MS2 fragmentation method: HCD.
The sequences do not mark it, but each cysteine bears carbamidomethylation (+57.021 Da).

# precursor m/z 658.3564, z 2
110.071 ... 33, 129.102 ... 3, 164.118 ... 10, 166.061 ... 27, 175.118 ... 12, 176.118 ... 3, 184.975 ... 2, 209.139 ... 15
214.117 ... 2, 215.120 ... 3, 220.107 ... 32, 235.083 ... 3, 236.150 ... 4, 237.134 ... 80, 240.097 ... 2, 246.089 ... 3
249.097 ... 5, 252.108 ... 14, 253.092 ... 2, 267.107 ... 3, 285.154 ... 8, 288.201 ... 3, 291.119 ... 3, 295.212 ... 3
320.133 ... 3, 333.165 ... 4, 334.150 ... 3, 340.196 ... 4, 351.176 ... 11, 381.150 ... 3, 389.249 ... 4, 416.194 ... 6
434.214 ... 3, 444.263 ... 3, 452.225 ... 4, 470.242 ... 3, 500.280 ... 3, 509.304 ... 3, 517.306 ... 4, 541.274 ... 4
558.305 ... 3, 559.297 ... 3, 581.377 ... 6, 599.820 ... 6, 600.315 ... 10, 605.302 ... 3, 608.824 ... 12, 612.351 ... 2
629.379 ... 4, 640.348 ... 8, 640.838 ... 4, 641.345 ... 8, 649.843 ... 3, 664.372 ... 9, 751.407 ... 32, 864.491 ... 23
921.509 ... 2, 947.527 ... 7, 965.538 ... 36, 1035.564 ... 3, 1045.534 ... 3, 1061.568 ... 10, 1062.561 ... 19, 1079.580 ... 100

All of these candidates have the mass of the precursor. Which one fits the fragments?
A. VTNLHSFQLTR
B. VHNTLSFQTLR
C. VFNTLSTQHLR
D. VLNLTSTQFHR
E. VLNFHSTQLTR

Final answer: B, VHNTLSFQTLR. For the b and y ions, the match counts are 7 for A, 13 for B, 3 for C, 2 for D and 4 for E.

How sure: 0.99
Labelled peaks: {"immonium H": 110.071, "y1": 175.118, "a2": 209.139, "b2": 237.134, "internal HN": 252.108, "y2": 288.201, "b3-H2O": 333.165, "b3-NH3": 334.150, "b3": 351.176, "y3": 389.249, "b4-H2O": 434.214, "b4": 452.225, "y4-NH3": 500.280, "y4": 517.306, "y10-H2O++": 599.820, "y10-NH3++": 600.315, "y10++": 608.824, "precursor-NH3++": 649.843, "y5": 664.372, "y6": 751.407, "y7": 864.491, "y8-H2O": 947.527, "y8": 965.538, "y9-H2O": 1061.568, "y9-NH3": 1062.561, "y9": 1079.580}